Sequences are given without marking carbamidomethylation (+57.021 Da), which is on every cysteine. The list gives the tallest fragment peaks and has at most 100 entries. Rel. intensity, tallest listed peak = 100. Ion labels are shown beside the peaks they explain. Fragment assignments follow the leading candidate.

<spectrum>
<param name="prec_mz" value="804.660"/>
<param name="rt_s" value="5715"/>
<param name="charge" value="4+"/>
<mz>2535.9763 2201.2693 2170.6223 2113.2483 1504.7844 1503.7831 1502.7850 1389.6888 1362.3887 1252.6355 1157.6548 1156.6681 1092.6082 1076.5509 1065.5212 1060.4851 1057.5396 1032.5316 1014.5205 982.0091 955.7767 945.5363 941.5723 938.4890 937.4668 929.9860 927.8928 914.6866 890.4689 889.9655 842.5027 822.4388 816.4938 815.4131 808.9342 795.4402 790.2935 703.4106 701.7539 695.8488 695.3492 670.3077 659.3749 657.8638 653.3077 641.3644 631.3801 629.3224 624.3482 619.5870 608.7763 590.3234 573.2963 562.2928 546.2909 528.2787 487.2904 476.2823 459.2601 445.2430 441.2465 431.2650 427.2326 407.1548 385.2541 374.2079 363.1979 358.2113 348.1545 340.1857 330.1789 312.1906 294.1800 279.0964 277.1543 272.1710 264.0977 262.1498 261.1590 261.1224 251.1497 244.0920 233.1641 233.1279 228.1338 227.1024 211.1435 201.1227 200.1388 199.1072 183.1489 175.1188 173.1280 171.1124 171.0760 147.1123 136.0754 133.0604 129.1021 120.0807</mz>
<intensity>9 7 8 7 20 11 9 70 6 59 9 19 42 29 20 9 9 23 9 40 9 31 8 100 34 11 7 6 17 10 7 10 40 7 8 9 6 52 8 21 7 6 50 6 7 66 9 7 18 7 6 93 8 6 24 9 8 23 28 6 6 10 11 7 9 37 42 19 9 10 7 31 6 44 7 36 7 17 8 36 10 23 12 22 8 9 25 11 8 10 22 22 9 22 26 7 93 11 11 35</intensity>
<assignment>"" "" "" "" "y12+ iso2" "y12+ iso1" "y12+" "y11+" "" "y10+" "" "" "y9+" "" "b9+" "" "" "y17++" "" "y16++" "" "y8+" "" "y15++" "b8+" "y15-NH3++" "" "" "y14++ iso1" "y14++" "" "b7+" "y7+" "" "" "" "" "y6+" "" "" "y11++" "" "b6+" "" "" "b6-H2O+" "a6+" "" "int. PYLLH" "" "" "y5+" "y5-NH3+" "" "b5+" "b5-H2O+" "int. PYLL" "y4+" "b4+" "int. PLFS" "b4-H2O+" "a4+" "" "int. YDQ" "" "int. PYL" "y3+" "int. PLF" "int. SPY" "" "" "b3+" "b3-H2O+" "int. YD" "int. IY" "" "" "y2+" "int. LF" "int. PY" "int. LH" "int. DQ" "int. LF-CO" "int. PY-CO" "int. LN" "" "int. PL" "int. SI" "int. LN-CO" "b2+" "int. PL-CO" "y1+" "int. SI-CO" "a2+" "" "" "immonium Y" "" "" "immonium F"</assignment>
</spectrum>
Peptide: TPLFSIYDQSTSPYLLHCFELLNLTSR
Estimated confidence: very strong, 99%
Chemical formula: C147H223N35O44S; Calculated monoisotopic mass: 3214.6009 Da; Explained intensity: 79%; Bond coverage: 24 of 26; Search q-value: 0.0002; Taxon: Saccharomyces cerevisiae; Precursor neutral mass: 3214.611 Da; Order not shown by the fragments: T1-P2, Y14-L15

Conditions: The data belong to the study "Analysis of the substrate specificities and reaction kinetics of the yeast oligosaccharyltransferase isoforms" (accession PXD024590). Sample source (organism): Saccharomyces cerevisiae. Protein cleavage by trypsin. The mass spectrometer used was Q Exactive, with HCD as the fragmentation method.